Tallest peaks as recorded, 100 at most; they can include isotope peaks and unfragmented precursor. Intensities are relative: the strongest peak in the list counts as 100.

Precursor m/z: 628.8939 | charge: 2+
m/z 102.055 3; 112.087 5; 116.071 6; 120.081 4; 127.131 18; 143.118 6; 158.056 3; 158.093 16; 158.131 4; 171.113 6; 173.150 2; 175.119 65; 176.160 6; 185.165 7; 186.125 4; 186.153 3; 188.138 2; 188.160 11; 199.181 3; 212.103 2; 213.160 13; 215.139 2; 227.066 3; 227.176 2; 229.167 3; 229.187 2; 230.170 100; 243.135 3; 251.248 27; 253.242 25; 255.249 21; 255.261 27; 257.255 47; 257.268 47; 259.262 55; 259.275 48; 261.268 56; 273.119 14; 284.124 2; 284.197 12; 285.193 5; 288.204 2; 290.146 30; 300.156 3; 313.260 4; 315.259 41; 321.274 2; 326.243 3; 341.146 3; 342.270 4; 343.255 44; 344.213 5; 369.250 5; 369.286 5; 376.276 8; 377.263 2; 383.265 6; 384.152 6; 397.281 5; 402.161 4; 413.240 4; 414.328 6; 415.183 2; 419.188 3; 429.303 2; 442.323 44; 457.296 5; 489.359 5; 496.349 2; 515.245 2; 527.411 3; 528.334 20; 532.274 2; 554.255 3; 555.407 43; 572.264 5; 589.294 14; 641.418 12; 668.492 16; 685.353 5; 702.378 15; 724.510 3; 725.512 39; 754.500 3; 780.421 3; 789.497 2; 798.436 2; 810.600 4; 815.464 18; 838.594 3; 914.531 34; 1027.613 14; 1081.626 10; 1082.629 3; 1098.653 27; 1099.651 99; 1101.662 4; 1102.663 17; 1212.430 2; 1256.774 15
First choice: (+229.16)-IVLLGLEDR (99%)
PTMs: a TMT 6/10/11-plex tag on the N-terminus
Molecular formula: C54[13C]4H102N13[15N]O16
Monoisotopic mass: 1255.7703 Da
Share of listed intensity explained: 47%
Bonds covered: 8 of 8
Labelled peaks:
tag ion: 230.170
y1: 175.119
b2: 442.323
b1: 343.255
b3: 555.407
a1: 315.259
b5: 725.512
y8: 914.531
y2: 290.146
y7: 815.464
reporter: 127.131
b4: 668.492
y1-NH3: 158.093
y6: 702.378
p: 1256.774
y2-NH3: 273.119
y5: 589.294
internal-LLG: 284.197
internal-VLLG: 383.265
a2: 414.328
internal-LLGL: 397.281
y6-NH3: 685.353
imm. R-NH3: 112.087
y5-NH3: 572.264
y3-NH3: 402.161
internal-LGLE: 413.240
a6: 810.600
y3: 419.188
b6: 838.594
a3: 527.411
internal-GLE: 300.156
internal-VLL: 326.243
imm. E: 102.055
y4: 532.274
internal-GLED: 415.183
y7-NH3: 798.436
y4-NH3: 515.245

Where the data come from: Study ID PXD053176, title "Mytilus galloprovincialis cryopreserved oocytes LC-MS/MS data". This one is from Mytilus galloprovincialis. Conditions of this sample: material: oocytes; multiplexed conditions: seawater control, DMSO 1.5 M, ethylene glycol 1.5 M, each cryoprotectant with flash freezing or monitored slow freezing; fraction: 6. Proteins were digested with trypsin. The data come from LTQ Orbitrap Elite.